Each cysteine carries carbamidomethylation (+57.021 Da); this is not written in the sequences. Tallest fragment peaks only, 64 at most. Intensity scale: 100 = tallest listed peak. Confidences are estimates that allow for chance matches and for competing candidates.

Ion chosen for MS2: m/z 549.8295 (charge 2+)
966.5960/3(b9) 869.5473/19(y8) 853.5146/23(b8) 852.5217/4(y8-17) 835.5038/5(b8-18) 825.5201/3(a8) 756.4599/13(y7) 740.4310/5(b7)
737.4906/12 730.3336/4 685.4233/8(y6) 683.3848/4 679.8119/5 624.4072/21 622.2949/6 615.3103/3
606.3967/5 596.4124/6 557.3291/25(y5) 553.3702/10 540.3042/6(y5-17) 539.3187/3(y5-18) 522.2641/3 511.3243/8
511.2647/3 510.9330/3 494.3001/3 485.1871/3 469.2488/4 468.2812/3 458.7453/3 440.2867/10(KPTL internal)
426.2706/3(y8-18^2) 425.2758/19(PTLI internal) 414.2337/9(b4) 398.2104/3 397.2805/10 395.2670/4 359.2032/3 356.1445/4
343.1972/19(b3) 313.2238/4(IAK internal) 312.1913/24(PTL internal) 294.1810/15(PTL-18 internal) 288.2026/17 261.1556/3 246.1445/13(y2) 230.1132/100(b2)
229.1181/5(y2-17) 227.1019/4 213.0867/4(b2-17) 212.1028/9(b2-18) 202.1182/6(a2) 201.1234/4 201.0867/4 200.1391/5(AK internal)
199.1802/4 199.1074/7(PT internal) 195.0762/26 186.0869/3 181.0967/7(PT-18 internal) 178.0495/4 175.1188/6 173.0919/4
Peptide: TQIAKPTLIN
Probability: 99%
Modified residues: none | Elemental formula: C49H87N13O15 | Theoretical neutral mass: 1097.6445 Da | Error: -0.0 ppm | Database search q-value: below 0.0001 | Species: Ruegeria pomeroyi | Stretches of unproven order: T1-Q2, P6-T7

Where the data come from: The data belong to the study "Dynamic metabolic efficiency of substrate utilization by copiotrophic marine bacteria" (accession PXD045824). Species in the dataset: Alteromonas macleodii and Ruegeria pomeroyi DSS-3. Recorded for this sample: strain: DSS-3; material: cells; medium: acetate. The peptides come from proteins digested with trypsin. MS/MS acquired on Orbitrap Fusion.